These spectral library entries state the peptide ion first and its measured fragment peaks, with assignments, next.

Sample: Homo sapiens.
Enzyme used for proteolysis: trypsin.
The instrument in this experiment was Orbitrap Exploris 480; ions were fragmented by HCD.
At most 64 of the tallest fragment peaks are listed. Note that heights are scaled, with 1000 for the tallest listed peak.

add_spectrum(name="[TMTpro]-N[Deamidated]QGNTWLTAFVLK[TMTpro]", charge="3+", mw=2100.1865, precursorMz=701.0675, ms2=[(120.081,228,"imm F"),(145.097,30,"internal TA-CO"),(159.091,1000,"imm W"),(173.092,45,"internal TA"),(187.086,41),(191.118,38),(197.128,56,"internal LT-H2O"),(215.139,43,"internal LT"),(219.149,78),(230.170,80),(233.180,30),(260.139,36,"internal TW-CO"),(268.165,31),(288.134,37,"internal TW"),(305.214,67,"whole tag"),(320.160,40,"internal TAF"),(323.225,27),(360.185,50),(366.180,87),(383.207,123),(387.706,45),(388.287,40),(396.712,37),(401.703,139),(410.709,260),(420.241,90,"b(1)"),(450.317,34),(451.319,622,"y(1)"),(459.225,26),(480.745,70),(481.238,78),(489.751,92),(494.743,307),(503.747,76),(548.298,56,"b(2)"),(560.291,59),(563.400,73),(564.403,817,"y(2)"),(592.803,53),(593.297,68),(601.808,100),(605.320,78,"b(3)"),(610.813,59),(623.330,38),(635.440,42),(637.328,43),(662.468,28),(663.471,284,"y(3)"),(719.363,340,"b(4)"),(776.384,47),(792.414,65,"a(5)"),(802.400,310,"b(5)-H2O"),(810.539,257,"y(4)"),(819.407,64),(820.410,993,"b(5)"),(877.432,35),(881.577,64,"y(5)"),(978.494,73,"a(6)"),(982.626,96,"y(6)"),(988.476,70,"b(6)-H2O"),(990.521,67),(1006.489,269,"b(6)"),(1119.573,75,"b(7)"),(1220.620,33,"b(8)")])
Conf.: 0.98

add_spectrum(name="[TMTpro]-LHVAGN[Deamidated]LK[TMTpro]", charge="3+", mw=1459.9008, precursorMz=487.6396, ms2=[(110.071,1000,"imm H"),(120.080,25),(136.075,19),(143.081,68),(143.118,41,"internal VA-CO"),(171.076,194),(171.112,35,"internal VA"),(175.118,50),(201.123,26),(209.139,26,"internal HV-CO"),(210.050,30),(214.118,19),(230.170,65),(232.176,23),(233.180,35),(237.134,22,"internal HV"),(242.113,77),(244.092,51,"internal AGN[Deamidated]"),(256.187,23),(264.184,252),(277.680,40),(278.181,877,"b(2) 2+"),(305.214,144,"whole tag"),(313.718,45),(320.224,27),(322.240,17),(323.224,143),(327.716,118,"b(3) 2+"),(335.187,21),(343.160,18,"internal VAGN[Deamidated]"),(363.234,43,"b(4) 2+"),(367.185,77),(388.287,42),(390.302,112,"a(1)"),(391.745,19,"b(5) 2+"),(417.294,50),(418.297,959,"b(1)"),(449.258,121,"b(6) 2+"),(450.317,21),(451.319,391,"y(1)"),(527.361,147,"a(2)"),(554.353,41),(555.356,681,"b(2)"),(556.318,22),(563.399,16),(564.402,225,"y(2)"),(620.316,22),(626.430,15,"a(3)"),(654.424,36,"b(3)"),(669.366,155),(679.429,82,"y(3)"),(725.462,15,"b(4)"),(733.364,83),(735.448,19),(736.450,279,"y(4)"),(740.403,31),(789.476,17),(797.424,61),(804.401,17),(806.483,16),(807.487,312,"y(5)"),(861.422,26),(897.508,42,"b(6)"),(906.556,38,"y(6)")])
Conf.: 0.99

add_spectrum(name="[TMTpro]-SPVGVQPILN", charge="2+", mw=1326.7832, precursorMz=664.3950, ms2=[(110.071,28),(114.091,28),(120.081,50),(136.075,75),(157.097,57,"internal VG"),(159.091,54),(175.118,27),(183.149,653,"internal PI-CO"),(197.128,30,"internal PV"),(199.107,39),(208.108,28),(209.092,30),(211.144,412,"internal PI"),(227.102,48),(228.134,44,"y(2)-H2O"),(229.118,92,"y(2)-NH3"),(230.170,72),(233.180,41),(246.144,259,"y(2)"),(277.224,75),(285.155,37,"internal GVQ"),(305.214,406,"whole tag"),(322.175,28),(323.199,111),(323.224,352),(339.202,58,"internal QPI"),(353.218,30,"internal PVGV"),(355.161,47),(358.734,29),(364.250,33,"a(1)"),(372.731,130),(377.259,27),(392.246,376,"b(1)"),(404.283,33),(420.277,260),(439.255,39,"y(4)-NH3"),(451.319,174),(456.281,157,"y(4)"),(478.319,66),(481.277,34,"internal PVGVQ"),(485.287,49),(517.366,48),(534.345,387),(535.810,35),(544.814,87),(560.371,69,"a(3)"),(566.329,34),(588.366,297,"b(3)"),(612.348,38),(625.846,34),(626.346,130),(637.398,75),(644.386,36),(645.388,1000,"b(4)"),(647.365,62),(682.888,69),(716.461,174,"a(5)"),(717.398,64),(726.403,63),(744.456,634,"b(5)"),(761.482,90),(844.520,87,"a(6)"),(871.514,54),(872.514,868,"b(6)")])
Conf.: 0.99

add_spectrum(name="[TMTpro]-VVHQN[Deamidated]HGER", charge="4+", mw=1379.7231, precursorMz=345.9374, ms2=[(110.071,1000,"imm H"),(112.087,27,"imm R-NH3"),(115.086,16),(116.070,22),(120.068,16),(155.092,71),(156.076,25),(158.092,42,"y(1)-NH3"),(166.061,39),(175.119,167,"y(1)"),(187.071,16,"internal GE"),(188.647,50),(209.139,18,"internal VH-CO"),(220.108,18),(225.098,16),(226.082,16),(237.134,57,"internal VH"),(245.611,30),(247.649,19),(248.114,15),(249.098,33),(249.624,141,"y(4) 2+"),(262.150,19),(266.124,39,"internal HQ"),(284.134,17),(287.463,24),(293.466,44,"y(7) 3+"),(298.133,15,"y(5)-H2O 2+"),(304.161,28,"y(2)"),(305.214,179,"whole tag"),(318.119,15),(320.708,16,"b(3) 2+"),(326.145,44),(331.524,27),(336.130,29),(353.155,18),(353.648,23),(361.182,303,"y(3)"),(362.161,41,"y(6)-H2O 2+"),(362.652,56,"y(6)-NH3 2+"),(363.138,22),(364.124,30),(371.166,15,"y(6) 2+"),(376.287,139,"a(1)"),(381.151,33,"internal HQN[Deamidated]"),(403.278,26),(404.282,410,"b(1)"),(422.177,25),(430.690,31,"y(7)-H2O 2+"),(439.696,61,"y(7) 2+"),(442.251,26,"b(5) 2+"),(475.355,17,"a(2)"),(480.223,19,"internal VHQN[Deamidated]"),(481.215,15,"y(4)-NH3"),(489.230,16,"y(8) 2+"),(498.241,231,"y(4)"),(502.348,16),(503.350,145,"b(2)"),(567.262,16),(595.257,16,"y(5)-H2O"),(613.268,88,"y(5)"),(723.315,24,"y(6)-H2O"),(724.299,25,"y(6)-NH3"),(741.326,92,"y(6)")])
Conf.: 0.98